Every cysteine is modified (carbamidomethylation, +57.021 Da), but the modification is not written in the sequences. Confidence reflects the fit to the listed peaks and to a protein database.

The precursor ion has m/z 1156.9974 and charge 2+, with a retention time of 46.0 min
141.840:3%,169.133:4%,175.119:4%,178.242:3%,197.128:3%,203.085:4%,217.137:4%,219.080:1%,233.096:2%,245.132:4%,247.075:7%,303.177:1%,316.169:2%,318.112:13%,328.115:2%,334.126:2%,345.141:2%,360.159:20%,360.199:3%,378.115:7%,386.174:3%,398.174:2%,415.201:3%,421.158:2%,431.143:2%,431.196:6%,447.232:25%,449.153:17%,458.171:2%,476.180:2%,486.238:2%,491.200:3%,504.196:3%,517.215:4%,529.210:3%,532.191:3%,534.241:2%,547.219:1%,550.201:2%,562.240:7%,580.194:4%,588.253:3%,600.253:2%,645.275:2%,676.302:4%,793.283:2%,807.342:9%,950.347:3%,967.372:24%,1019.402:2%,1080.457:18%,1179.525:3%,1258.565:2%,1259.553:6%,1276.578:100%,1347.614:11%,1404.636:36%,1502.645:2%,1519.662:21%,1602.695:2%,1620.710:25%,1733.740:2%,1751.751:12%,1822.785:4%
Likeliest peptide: IMDMAMTN[+0.9840]GAPVICMNDSGGAR (confidence 99%)
Elemental formula: C91H153N27O33S5
Matched intensity: 84%
Backbone bonds with an ion: 18 of 21
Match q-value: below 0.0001
Order taken from the database: I1-M2, N16-D17, G20-A21
Peak assignments: 1276.578 (y12); 1404.636 (y14); 447.232 (y5); 1620.710 (y16); 967.372 (y9); 1519.662 (y15); 360.159 (b3); 1080.457 (y10); 449.153 (int. MDMA); 318.112 (int. DMA); 1347.614 (y13); 807.342 (y8); 378.115 (int. MDM); 562.240 (b5); 247.075 (int. MD); 1259.553 (y12-17); 1822.785 (y18); 676.302 (y7); 217.137 (a2); 203.085 (int. MA); 175.119 (y1); 169.133 (int. PV-28); 245.132 (b2); 950.347 (y9-17); 1179.525 (y11); 360.199 (y4); 491.200 (b4); 197.128 (int. PV); 1258.565 (y12-18); 534.241 (a5); 1502.645 (y15-17); 1602.695 (y16-18); 345.141 (int. TN[+0.9840]GA); 233.096 (int. MT); 334.126 (int. MAM); 1019.402 (b10-18); 303.177 (y3); 219.080 (int. MD-28)

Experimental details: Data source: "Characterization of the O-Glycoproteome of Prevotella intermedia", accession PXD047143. Taxonomy: Prevotella intermedia ATCC 25611 = DSM 20706. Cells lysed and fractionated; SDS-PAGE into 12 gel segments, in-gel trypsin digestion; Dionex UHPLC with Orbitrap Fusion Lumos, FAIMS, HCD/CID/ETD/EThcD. Sample conditions: strain: ATCC 25611. The protease here was trypsin. MS instrument: Orbitrap Fusion Lumos | fragmentation: HCD.